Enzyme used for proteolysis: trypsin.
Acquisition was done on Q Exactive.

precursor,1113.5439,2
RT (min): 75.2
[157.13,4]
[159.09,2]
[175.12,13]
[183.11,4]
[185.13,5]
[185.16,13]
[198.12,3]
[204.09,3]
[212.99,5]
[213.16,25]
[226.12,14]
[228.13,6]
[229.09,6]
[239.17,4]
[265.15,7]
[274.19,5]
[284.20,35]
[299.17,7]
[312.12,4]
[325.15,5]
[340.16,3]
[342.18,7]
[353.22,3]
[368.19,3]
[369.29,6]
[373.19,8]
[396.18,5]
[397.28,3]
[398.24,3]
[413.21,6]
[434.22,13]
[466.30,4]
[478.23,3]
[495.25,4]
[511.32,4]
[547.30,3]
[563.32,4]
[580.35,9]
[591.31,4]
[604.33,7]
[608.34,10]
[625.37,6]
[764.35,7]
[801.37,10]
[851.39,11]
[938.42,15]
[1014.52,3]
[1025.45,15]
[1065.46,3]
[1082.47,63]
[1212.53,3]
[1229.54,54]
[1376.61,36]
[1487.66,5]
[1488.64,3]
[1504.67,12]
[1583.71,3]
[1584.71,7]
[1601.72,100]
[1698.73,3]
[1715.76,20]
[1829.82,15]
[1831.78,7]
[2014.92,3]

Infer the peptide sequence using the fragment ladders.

The neutral mass calculated from the precursor m/z 1113.5439 and charge 2+ is 2225.073 Da.

With water plus a proton (19.018) as the starting point, the y ladder from the C-terminus reads:
y1 175.12: +156.10 = R
y2 274.19: +99.07 = V
y3 434.22: +160.03 = C(+57.02)
y4 547.30: +113.08 = L/I
y6 764.35: +217.05 = a gap, perhaps C(+57.02) + G
y7 851.39: +87.04 = S
y8 938.42: +87.03 = S
y9 1025.45: +87.03 = S
y10 1082.47: +57.02 = G
y11 1229.54: +147.07 = F
y12 1376.61: +147.07 = F
y13 1504.67: +128.06 = Q
y14 1601.72: +97.05 = P
y15 1715.76: +114.04 = N
y16 1829.82: +114.06 = N
Last y -> MH+ (whole peptide): 396.26 = unidentified residues

b series from the N-terminal end, starting value H+ (1.007):
b2 213.16: +212.15 = a gap, perhaps L/I + V
b3 284.20: +71.04 = A
b4 397.28: +113.08 = L/I
b5 511.32: +114.04 = N
b6 625.37: +114.05 = N

So far the sequence reads [212.15 Da]ALNNPQFFGSSS[217.05 Da]LC[Carbamidomethyl]VR, with masses in place of the unread parts. Read L as L or I.

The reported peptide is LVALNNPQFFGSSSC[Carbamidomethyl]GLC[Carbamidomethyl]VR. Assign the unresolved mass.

Gap 212.15 -> LV (212.152)
Gap 217.05 -> C[Carbamidomethyl]G (217.052)
Its calculated mass is 2225.072 Da, and the precursor gives 2225.073.

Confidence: confident
Ions assigned:
m/z 1601.72: y14+
m/z 1082.47: y10+
m/z 1229.54: y11+
m/z 1376.61: y12+
m/z 284.20: b3+
m/z 213.16: b2+
m/z 1715.76: y15+
m/z 1829.82: y16+
m/z 938.42: y8+
m/z 1025.45: y9+
m/z 226.12: int PQ
m/z 185.16: a2+
m/z 434.22: y3+
m/z 175.12: y1+
m/z 1504.67: y13+
m/z 851.39: y7+
m/z 801.37: y14++
m/z 608.34: b6-NH3+
m/z 373.19: int PQF
m/z 764.35: y6+
m/z 342.18: int LNN
m/z 299.17: int ALN
m/z 1584.71: y14-NH3+
m/z 229.09: int NN
m/z 413.21: int ALNN
m/z 625.37: b6+
m/z 369.29: a4+
m/z 228.13: int LN
m/z 185.13: int AL
m/z 274.19: y2+
m/z 157.13: int AL-CO
m/z 511.32: b5+
m/z 397.28: b4+
m/z 398.24: int VALN
m/z 1698.73: y15-NH3+
m/z 547.30: y4+
m/z 1583.71: y14-H2O+
m/z 198.12: int PQ-CO
m/z 340.16: int NPQ